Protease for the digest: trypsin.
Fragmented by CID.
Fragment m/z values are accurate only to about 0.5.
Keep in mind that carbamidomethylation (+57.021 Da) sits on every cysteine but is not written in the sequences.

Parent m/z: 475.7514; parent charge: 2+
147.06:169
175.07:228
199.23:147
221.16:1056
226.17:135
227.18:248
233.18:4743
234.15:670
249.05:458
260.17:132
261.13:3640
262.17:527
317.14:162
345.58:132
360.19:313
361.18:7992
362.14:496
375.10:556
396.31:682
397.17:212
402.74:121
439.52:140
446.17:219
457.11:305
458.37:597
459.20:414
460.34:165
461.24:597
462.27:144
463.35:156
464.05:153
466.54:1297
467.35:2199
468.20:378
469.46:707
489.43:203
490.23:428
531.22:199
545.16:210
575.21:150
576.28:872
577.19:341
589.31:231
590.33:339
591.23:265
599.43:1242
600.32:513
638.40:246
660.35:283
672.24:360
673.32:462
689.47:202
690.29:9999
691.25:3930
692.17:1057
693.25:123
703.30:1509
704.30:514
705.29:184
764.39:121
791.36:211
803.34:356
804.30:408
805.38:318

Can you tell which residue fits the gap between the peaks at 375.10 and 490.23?
Difference 115.13, in line with aspartate (D) (residue mass 115.03).

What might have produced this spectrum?
FLNDTVNK
How sure: high, 99%

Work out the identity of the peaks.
{"690.29": "y6", "233.18": "a2", "691.25": "y6 isotope", "261.13": "y2 or b2", "466.54": "prec-H2O++", "576.28": "y5", "461.24": "y4", "375.10": "b3", "490.23": "b4", "804.30": "b7", "803.34": "y7", "577.19": "y5 isotope", "360.19": "y3", "591.23": "b5", "147.06": "y1", "462.27": "y4 isotope"}

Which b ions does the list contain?
b3, b4, b5 and b7.